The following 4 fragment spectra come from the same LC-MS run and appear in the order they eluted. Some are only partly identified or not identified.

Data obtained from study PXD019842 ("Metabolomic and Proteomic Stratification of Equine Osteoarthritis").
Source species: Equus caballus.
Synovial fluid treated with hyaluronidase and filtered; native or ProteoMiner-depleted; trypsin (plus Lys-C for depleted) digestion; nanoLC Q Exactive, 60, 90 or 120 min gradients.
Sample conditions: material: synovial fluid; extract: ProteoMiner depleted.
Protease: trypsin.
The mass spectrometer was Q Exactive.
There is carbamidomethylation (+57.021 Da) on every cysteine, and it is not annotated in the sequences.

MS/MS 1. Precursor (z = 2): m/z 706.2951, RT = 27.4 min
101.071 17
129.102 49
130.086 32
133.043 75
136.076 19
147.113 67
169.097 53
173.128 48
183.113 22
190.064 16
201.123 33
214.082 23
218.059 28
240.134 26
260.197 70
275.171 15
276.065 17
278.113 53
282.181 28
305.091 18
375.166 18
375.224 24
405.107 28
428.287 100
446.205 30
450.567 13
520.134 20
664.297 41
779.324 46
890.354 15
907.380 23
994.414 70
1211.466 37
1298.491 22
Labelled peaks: 101.071 = imm Q, 129.102 = y1-18, 130.086 = y1-17, 133.043 = imm C(cam), 147.113 = y1, 173.128 = a2, 183.113 = b2-18, 190.064 = int. GC-28, 201.123 = b2, 218.059 = int. GC, 240.134 = b3-18, 260.197 = y2, 276.065 = int. DC, 305.091 = int. SGC, 375.224 = y3, 405.107 = int. DCE, 520.134 = int. DCED, 664.297 = y5, 779.324 = y6, 890.354 = y7-17, 907.380 = y7, 994.414 = y8, 1211.466 = y10, 1298.491 = y11
What it could be:
1. LSGCSQDCEDLK (confident)
Formula: C54H90N16O24S2 | Mass error: +0.1 ppm | Explained intensity: 71% | Organism: Equus caballus | Measured neutral mass: 1410.576 Da | Stretches of unproven order: G3-C4, C8-E9

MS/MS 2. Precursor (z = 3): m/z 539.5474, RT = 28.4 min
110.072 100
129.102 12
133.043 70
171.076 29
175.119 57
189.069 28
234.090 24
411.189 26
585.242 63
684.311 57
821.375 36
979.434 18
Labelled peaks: 110.072 = imm H, 133.043 = a1, 175.119 = y1, 234.090 = a2, 411.189 = y6(2+), 585.242 = y4, 684.311 = y5, 821.375 = y6, 979.434 = y8
What it could be:
1. CTCSESAHVSCYR (probable)
Formula: C62H97N21O24S3 | Mass error: +1.6 ppm | Explained intensity: 87% | Organism: Equus caballus | Measured neutral mass: 1615.620 Da | Stretches of unproven order: C1-E5, S6-A7, S10-Y12

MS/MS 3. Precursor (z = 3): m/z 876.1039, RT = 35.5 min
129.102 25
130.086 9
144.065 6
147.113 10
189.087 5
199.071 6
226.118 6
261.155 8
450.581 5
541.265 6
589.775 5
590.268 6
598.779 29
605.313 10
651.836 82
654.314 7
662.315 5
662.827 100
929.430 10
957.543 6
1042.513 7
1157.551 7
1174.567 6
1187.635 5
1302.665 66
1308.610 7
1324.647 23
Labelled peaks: 129.102 = y1-18, 130.086 = y1-17, 147.113 = y1, 651.836 = b10(2+), 654.314 = y11-17(2+), 662.827 = y11(2+), 1302.665 = b10, 1324.647 = y11
What it could be:
1. [+42.0106]-LWFIPNMARMRMTCIQVTMGK (possible)
Measured neutral mass: 2625.290 Da

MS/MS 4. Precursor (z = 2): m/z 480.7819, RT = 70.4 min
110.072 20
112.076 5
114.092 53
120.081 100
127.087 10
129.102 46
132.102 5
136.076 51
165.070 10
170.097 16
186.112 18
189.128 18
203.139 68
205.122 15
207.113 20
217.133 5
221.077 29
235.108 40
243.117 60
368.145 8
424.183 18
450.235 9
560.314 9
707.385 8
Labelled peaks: no assignments
What it could be: unidentified
Measured neutral mass: 959.549 Da